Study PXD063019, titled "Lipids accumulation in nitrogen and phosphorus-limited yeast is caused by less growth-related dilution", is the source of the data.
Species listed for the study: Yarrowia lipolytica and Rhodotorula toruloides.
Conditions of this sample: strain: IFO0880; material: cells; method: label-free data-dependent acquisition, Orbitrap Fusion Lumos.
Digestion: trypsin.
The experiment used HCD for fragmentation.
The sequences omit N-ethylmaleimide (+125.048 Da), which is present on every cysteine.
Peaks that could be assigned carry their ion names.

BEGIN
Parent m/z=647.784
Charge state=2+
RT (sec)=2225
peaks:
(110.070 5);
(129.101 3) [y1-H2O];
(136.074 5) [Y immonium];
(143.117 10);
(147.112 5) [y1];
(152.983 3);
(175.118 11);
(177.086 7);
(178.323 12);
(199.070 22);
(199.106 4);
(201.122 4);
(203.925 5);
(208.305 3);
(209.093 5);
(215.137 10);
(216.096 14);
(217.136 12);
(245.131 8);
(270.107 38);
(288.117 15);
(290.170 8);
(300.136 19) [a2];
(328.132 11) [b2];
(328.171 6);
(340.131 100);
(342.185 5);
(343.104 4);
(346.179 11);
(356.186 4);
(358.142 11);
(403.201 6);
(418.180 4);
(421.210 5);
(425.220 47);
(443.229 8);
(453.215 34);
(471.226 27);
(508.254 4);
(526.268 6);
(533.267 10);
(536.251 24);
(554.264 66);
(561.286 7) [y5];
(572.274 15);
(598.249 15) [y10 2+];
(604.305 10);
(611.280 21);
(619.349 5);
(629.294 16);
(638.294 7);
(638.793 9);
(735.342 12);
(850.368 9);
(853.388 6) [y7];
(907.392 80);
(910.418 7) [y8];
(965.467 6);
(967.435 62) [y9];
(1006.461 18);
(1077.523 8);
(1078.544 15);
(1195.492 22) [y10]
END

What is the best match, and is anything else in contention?
VCGGYEADEVK
Confidence: very strong, 99%

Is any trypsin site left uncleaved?
None present.